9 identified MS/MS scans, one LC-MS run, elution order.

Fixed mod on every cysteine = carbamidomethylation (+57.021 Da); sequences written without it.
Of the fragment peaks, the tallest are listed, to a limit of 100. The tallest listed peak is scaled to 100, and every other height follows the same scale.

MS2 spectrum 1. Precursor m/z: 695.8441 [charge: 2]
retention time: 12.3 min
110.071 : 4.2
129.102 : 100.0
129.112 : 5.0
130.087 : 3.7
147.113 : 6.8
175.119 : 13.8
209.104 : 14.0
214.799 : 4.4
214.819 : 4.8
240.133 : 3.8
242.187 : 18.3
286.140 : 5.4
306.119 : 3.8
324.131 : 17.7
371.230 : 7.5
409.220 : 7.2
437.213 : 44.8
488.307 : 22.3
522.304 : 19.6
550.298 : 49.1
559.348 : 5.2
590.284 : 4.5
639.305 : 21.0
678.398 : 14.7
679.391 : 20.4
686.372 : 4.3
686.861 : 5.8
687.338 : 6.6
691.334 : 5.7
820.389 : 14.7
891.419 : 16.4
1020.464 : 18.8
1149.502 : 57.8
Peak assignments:
mz,ion
175.12,y1 +R
590.28,y5
691.33,y6 +T
820.39,y7 +E
891.42,y8 +A
1020.46,y9 +E
1149.50,y10 +E
639.31,y11^2+ +K
242.19,b2 +IK
371.23,b3 +E
437.21,y8-H2O^2+
687.34,parent-NH3^2+
Peptide call: IKEEAETAEQSR
Est. probability: 99%
Also possible: none in contention
Error: +0.0 ppm

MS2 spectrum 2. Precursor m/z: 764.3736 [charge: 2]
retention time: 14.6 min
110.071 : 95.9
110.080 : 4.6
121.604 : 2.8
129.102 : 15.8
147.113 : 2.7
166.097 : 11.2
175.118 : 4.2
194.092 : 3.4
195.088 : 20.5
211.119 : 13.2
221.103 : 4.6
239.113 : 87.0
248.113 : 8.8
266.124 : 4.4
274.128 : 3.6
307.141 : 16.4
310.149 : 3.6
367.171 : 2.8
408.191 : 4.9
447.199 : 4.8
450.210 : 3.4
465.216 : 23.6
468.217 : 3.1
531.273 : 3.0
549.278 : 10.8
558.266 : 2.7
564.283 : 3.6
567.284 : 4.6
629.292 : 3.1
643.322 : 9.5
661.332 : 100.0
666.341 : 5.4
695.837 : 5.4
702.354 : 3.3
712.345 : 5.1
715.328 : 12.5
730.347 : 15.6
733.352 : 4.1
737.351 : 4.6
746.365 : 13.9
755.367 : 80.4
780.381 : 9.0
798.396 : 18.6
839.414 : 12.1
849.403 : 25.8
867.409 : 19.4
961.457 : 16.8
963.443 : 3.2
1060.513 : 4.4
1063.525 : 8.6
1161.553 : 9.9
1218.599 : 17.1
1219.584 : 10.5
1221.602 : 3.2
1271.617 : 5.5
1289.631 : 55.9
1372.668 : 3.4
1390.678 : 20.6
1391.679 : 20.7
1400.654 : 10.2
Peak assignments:
mz,ion
147.11,y1 +K
307.14,y2 +C
408.19,y3 +T
465.22,y4 +G
564.28,y5 +V
661.33,y6 +P
798.40,y7 +H
961.46,y8 +Y
1060.51,y9 +V
1161.55,y10 +T
1218.60,y11 +G
1289.63,y12 +A
1390.68,y13 +T
695.84,y13^2+
239.11,b2 +HT
310.15,b3 +A
367.17,b4 +G
468.22,b5 +T
567.28,b6 +V
730.35,b7 +Y
867.41,b8 +H
1063.53,b10 +PV
1221.60,b12 +GT
129.10,y1-H2O
447.20,y4-H2O
643.32,y6-H2O
780.38,y7-H2O
1271.62,y12-H2O
1372.67,y13-H2O
221.10,b2-H2O
450.21,b5-H2O
549.28,b6-H2O
712.35,b7-H2O
849.40,b8-H2O
211.12,a2
702.35,a7
839.41,a8
755.37,parent-H2O^2+
110.07,Imm-H
1391.68,y13 isotope
Peptide call: HTAGTVYHPVGTCK
Est. probability: 99%
Also possible: none in contention
Error: +1.7 ppm
Protein: Glucose-methanol-choline oxidoreductase N-terminal domain-containing protein (A0A7M7IUA2)
Position in protein: 624-637
Taxon: Nasonia vitripennis

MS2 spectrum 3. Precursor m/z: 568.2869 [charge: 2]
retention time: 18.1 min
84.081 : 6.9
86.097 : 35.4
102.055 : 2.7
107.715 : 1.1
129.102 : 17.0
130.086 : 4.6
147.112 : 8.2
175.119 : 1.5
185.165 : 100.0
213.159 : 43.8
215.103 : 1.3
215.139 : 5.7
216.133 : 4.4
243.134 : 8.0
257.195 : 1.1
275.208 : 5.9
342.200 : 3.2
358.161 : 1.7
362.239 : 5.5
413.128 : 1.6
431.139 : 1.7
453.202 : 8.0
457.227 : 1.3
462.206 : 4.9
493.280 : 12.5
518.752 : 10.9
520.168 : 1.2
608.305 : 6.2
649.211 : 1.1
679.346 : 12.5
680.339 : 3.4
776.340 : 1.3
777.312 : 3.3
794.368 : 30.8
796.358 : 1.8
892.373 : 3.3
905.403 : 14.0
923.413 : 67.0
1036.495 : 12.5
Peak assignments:
mz,ion
147.11,y1 +K
275.21,y2 +K
362.24,y3 +S
493.28,y4 +M
608.31,y5 +D
679.35,y6 +A
794.37,y7 +D
923.41,y8 +E
462.21,y8^2+
1036.50,y9 +L
518.75,y9^2+
213.16,b2 +VL
342.20,b3 +E
457.23,b4 +D
129.10,y1-H2O
130.09,y1-NH3
257.20,y2-H2O
905.40,y8-H2O
453.20,y8-H2O^2+
185.17,a2
215.14,internal LE-CO
216.13,internal SK
243.13,internal LE
358.16,internal LED
431.14,internal EDAD
84.08,Imm-K-NH3
86.10,Imm-L/I
102.06,Imm-E
Peptide call: VLEDADMSKK
Est. probability: 99%
Also possible: none in contention
Error: +0.2 ppm
Protein: Delta-aminolevulinic acid dehydratase (100120866, A0A7M7G5S9)
Position in protein: 651-660
Taxon: Nasonia vitripennis

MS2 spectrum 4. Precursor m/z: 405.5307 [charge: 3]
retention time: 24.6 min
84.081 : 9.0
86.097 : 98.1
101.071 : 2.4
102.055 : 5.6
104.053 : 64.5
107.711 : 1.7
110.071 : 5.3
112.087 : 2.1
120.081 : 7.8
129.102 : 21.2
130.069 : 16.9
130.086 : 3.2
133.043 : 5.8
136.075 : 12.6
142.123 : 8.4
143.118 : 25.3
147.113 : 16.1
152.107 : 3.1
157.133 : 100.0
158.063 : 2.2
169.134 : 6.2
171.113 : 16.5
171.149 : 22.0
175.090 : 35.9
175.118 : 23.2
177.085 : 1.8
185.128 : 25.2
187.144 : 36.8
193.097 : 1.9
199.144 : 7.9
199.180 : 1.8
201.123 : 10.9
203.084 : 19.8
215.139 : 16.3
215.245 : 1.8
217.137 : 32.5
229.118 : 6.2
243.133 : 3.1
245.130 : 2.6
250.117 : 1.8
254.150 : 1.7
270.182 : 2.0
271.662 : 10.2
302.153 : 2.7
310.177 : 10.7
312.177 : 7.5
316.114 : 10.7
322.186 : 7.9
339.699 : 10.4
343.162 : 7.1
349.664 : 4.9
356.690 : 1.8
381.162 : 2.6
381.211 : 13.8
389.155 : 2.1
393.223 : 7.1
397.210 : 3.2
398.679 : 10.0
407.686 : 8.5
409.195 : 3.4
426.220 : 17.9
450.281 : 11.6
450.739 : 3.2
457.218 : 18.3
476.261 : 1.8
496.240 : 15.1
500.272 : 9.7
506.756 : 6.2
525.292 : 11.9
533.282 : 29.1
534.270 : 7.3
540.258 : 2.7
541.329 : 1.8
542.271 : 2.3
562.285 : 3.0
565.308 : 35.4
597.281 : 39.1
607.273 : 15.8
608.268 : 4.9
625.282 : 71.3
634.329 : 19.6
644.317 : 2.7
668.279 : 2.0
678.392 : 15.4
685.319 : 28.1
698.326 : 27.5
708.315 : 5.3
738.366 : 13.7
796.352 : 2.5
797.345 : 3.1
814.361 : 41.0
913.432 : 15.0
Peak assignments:
mz,ion
175.12,y1 +R
312.18,y2 +H
426.22,y3 +N
525.29,y4 +V
685.32,y5 +C
343.16,y5^2+
814.36,y6 +E
407.69,y6^2+
913.43,y7 +V
457.22,y7^2+
506.76,y8^2+ +V
542.27,y9^2+ +A
203.08,b2 +MA
302.15,b3 +V
409.20,y3-NH3
796.35,y6-H2O
398.68,y6-H2O^2+
175.09,a2
270.18,internal AVV
102.06,Imm-E
104.05,Imm-M
110.07,Imm-H
112.09,Imm-R-NH3
133.04,Imm-C(cam)
Peptide call: MAVVECVNHR
Est. probability: 99%
Also possible: none in contention
Error: +0.6 ppm

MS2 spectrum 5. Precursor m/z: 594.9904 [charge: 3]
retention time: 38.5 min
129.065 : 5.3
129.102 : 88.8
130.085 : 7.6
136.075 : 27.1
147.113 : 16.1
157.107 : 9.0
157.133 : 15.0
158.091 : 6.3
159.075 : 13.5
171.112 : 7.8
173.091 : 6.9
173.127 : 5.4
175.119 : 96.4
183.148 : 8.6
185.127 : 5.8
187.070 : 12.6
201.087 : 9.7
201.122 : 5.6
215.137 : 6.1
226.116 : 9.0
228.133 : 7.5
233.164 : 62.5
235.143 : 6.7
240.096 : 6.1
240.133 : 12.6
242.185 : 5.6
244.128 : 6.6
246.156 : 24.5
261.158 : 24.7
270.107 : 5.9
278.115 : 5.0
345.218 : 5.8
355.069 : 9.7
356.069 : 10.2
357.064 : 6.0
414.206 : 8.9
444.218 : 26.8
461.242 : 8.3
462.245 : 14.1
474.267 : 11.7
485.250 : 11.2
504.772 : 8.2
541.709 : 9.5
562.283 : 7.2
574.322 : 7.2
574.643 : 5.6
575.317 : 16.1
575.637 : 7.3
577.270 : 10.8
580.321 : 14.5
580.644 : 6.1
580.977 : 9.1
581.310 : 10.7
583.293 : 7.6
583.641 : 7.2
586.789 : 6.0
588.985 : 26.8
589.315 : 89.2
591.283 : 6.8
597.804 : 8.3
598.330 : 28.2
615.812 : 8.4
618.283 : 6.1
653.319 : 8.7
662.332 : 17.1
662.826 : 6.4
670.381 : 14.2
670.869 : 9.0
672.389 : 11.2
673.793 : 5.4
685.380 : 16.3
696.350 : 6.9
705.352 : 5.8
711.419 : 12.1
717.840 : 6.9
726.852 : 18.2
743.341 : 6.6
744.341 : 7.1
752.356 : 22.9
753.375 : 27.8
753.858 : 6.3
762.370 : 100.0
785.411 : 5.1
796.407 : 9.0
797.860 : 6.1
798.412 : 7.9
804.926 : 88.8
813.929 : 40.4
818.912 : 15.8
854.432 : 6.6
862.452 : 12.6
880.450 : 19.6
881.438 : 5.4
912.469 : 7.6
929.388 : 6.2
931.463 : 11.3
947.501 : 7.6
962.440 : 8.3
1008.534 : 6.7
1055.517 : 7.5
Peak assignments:
mz,ion
175.12,y1 +R
444.22,y4 +PGD
685.38,y13^2+
785.41,y15^2+ +AE
813.93,y16^2+ +G
414.21,b4
485.25,b5 +A
598.33,b6 +L
711.42,b7 +L
670.38,b13^2+
804.93,b16^2+ +PGD
157.11,y1-H2O
158.09,y1-NH3
583.29,y5-NH3
854.43,y8-NH3
1055.52,y10-NH3
580.32,b6-H2O
581.31,b6-NH3
796.41,b16-NH3^2+
588.99,parent-H2O^3+
589.32,parent-NH3^3+
270.11,internal PGD
Peptide call: RGAEALLSNTGLRPGDR
Est. probability: 99%
Also possible: none in contention
Error: -0.2 ppm
Protein: Luciferin 4-monooxygenase (100121108, A0A7M7G9N2)
Position in protein: 83-99
Taxon: Nasonia vitripennis

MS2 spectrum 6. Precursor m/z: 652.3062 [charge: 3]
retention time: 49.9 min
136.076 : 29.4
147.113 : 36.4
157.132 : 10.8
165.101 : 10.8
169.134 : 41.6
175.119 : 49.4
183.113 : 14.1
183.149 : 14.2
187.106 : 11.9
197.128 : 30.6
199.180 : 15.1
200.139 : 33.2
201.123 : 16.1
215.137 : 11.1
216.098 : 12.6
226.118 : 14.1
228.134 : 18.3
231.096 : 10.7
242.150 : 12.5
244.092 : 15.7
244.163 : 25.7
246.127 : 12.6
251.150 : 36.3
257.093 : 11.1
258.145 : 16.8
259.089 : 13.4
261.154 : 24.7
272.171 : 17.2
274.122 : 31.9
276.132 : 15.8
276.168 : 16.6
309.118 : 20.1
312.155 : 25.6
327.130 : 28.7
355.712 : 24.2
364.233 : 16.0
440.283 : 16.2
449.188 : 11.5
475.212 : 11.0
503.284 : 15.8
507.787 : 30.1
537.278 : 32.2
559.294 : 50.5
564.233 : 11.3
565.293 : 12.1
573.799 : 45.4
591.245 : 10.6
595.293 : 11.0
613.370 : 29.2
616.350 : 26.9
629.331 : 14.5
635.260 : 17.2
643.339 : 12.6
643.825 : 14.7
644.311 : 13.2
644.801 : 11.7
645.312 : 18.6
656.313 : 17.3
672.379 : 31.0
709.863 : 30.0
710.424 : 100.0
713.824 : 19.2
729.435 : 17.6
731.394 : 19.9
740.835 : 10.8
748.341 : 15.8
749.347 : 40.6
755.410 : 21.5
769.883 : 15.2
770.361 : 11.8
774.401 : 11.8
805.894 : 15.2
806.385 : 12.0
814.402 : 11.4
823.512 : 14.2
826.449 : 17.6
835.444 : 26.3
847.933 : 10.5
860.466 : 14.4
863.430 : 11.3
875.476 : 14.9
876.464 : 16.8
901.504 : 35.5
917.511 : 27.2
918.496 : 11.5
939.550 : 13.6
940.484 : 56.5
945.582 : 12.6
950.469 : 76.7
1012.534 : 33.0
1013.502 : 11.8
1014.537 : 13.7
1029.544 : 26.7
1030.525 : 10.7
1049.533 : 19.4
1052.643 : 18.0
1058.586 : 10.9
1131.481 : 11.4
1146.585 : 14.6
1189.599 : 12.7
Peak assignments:
mz,ion
175.12,y1 +R
449.19,y3 +CN
635.26,y5 +AD
748.34,y6 +L
656.31,y11^2+
713.82,y12^2+ +D
749.35,y13^2+ +A
805.89,y14^2+ +L
740.84,y13-NH3^2+
327.13,b3-H2O
595.29,b11-H2O^2+
Peptide call: ESQLADLANHQLADCNR
Est. probability: 90%
Also possible: none in contention
Error: +0.2 ppm

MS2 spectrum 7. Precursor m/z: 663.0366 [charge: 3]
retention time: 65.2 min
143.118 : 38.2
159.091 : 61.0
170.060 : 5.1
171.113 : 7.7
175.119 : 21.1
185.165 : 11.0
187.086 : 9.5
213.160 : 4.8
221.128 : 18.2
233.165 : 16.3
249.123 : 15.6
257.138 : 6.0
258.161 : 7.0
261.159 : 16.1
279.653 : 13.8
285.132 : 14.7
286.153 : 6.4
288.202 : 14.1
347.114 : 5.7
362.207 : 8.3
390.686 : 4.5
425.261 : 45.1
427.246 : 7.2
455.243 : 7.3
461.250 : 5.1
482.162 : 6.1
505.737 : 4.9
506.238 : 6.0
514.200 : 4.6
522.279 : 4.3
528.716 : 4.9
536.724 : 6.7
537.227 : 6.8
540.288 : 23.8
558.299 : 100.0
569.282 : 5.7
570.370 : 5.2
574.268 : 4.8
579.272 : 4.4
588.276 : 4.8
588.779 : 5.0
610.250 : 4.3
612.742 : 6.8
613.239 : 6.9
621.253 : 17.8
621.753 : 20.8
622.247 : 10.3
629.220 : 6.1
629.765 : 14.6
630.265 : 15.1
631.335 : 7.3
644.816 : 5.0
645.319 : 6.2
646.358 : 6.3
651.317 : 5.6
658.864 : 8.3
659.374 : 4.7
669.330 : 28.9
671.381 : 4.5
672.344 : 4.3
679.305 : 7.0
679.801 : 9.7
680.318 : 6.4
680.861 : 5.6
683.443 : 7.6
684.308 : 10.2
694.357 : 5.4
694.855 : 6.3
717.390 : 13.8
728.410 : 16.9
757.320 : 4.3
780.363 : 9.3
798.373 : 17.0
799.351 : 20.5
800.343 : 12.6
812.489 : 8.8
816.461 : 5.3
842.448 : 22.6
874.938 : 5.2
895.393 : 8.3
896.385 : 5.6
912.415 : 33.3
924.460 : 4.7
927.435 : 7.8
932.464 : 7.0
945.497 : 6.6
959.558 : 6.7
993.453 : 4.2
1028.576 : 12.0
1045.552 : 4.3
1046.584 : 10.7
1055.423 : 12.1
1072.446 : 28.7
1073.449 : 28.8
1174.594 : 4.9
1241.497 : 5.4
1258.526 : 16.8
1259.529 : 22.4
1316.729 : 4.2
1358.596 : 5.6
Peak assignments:
mz,ion
175.12,y1 +R
461.25,y4 +ANT
558.30,y5 +P
279.65,y5^2+
671.38,y6 +L
728.41,y7 +G
842.45,y8 +N
570.37,b5
683.44,b6 +I
812.49,b7 +E
959.56,b8 +F
1046.58,b9 +S
1316.73,b12 +VNG
658.86,b12^2+
540.29,y5-H2O
1028.58,b9-H2O
Peptide call: KITQVIEFSVNGLPANTR
Est. probability: 99%
Also possible: none in contention
Error: -0.9 ppm
Protein: Protein sleepless (A0A7M6UV42)
Position in protein: 63-80
Taxon: Nasonia vitripennis
Probable co-eluting peptide: KLAFVEDELEVAEDRVK, charge 3, m/z 664.02; its peaks: y6 717.39, y7 816.46, y8 945.50, b9 1045.55, b10 1174.59

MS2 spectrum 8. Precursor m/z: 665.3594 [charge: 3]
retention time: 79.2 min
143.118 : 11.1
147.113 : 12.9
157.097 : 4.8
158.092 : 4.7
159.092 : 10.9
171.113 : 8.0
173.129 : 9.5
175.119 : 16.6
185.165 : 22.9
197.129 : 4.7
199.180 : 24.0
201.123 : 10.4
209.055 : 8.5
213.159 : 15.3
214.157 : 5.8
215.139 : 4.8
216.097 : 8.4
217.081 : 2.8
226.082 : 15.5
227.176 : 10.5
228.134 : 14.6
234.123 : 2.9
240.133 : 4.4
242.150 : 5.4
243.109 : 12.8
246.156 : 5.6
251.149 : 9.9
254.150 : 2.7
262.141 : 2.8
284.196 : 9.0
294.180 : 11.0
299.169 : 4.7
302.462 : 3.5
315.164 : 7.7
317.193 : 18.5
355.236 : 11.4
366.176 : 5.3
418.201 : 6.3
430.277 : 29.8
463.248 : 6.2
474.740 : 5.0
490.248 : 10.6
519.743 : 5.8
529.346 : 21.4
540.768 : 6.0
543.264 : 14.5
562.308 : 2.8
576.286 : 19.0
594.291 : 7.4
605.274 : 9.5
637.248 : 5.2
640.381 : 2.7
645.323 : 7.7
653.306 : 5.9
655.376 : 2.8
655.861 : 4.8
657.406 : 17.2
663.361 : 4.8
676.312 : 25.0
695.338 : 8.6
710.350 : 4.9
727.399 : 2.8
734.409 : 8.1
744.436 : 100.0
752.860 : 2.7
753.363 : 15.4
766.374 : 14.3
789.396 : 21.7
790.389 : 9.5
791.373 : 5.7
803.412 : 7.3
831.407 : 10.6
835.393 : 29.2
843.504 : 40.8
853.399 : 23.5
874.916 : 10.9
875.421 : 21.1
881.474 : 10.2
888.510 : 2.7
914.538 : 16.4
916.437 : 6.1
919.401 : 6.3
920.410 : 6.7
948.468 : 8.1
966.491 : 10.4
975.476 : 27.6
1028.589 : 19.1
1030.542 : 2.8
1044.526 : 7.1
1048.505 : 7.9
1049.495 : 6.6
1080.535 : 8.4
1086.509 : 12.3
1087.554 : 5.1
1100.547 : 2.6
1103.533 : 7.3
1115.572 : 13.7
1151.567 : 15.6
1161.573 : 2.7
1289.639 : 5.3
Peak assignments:
mz,ion
175.12,y1 +R
246.16,y2 +A
317.19,y3 +A
430.28,y4 +L
529.35,y5 +V
657.41,y6 +Q
744.44,y7 +S
843.50,y8 +V
914.54,y9 +A
1028.59,y10 +N
251.15,b2 +IH
366.18,b3 +D
240.13,b4^2+ +L
594.29,b5 +D
695.34,b6 +T
766.37,b7 +A
853.40,b8 +S
966.49,b9 +L
1080.54,b10 +N
540.77,b10^2+
1151.57,b11 +A
576.29,b11^2+
158.09,y1-NH3
640.38,y6-NH3
727.40,y7-NH3
835.39,b8-H2O
418.20,b8-H2O^2+
948.47,b9-H2O
474.74,b9-H2O^2+
143.12,internal AV-CO
171.11,internal AV
173.13,internal SL-CO
185.17,internal VL-CO
201.12,internal SL
213.16,internal VL
216.10,internal SQ
217.08,internal DT
228.13,internal LN
284.20,internal VLA
299.17,internal LNA
315.16,internal SLN
355.24,internal VLAA
Peptide call: IHDLDTASLNAVSQVLAAR
Est. probability: 99%
Also possible: none in contention
Error: -1.4 ppm
Protein: Talin-1 (A0A7M7H5R8)
Position in protein: 1693-1711
Taxon: Nasonia vitripennis

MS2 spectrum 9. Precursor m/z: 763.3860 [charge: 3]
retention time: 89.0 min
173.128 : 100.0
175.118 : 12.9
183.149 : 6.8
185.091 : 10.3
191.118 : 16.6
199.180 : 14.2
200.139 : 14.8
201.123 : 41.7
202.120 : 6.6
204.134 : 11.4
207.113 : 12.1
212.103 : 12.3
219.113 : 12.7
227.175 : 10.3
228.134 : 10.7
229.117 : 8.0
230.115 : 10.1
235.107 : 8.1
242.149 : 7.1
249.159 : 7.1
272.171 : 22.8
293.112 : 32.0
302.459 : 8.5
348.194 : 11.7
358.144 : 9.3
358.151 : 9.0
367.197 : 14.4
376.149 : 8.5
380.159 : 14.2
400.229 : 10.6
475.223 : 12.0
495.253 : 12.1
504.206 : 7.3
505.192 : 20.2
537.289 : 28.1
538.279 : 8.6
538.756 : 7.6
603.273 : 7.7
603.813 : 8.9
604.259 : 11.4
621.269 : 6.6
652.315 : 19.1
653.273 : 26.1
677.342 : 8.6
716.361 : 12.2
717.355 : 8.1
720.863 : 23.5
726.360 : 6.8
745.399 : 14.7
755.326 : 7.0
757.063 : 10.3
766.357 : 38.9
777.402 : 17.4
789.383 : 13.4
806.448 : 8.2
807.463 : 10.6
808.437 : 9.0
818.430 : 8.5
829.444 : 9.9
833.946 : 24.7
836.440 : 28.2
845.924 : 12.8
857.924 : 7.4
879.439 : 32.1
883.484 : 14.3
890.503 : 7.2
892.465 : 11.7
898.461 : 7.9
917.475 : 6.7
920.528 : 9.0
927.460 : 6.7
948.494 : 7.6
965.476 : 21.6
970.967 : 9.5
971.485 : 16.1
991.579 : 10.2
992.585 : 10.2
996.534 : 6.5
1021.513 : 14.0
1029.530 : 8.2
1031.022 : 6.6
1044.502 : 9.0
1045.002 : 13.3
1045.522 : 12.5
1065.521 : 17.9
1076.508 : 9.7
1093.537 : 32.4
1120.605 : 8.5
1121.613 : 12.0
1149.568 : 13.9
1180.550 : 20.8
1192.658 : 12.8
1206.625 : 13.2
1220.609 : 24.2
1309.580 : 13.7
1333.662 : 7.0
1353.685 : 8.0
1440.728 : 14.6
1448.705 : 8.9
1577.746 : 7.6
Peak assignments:
mz,ion
204.13,y2 +GK
367.20,y3 +Y
495.25,y4 +Q
745.40,y6 +HI
892.47,y7 +F
1021.51,y8 +E
1149.57,y9 +Q
1220.61,y10 +A
1448.71,y12 +DI
1577.75,y13 +E
789.38,y13^2+
845.92,y14^2+ +L
927.46,y15^2+ +Y
970.97,y16^2+ +S
1044.50,y17^2+ +F
201.12,b2 +TV
348.19,b3 +F
716.36,y12-NH3^2+
173.13,a2
1045.00,y17^2+ isotope
Peptide call: TVFSYLEDIAQEFHIQYGK
Est. probability: 90%
Also possible: none in contention
Error: +8.8 ppm
Protein: Vesicle-trafficking protein SEC22b-B (A0A7M6ULK2)
Position in protein: 83-101
Taxon: Nasonia vitripennis
Probable co-eluting peptide: AFEDWLLSEMMR, charge 2, m/z 764.35; its peaks: y1 175.12, b2 219.11, y5 653.27, y6 766.36, y7 879.44, y8 1065.52, y9 1180.55

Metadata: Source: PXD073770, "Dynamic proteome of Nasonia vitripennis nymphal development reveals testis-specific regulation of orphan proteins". Organism: Nasonia vitripennis. Digestion was done with trypsin. Spectrometer: Q Exactive HF.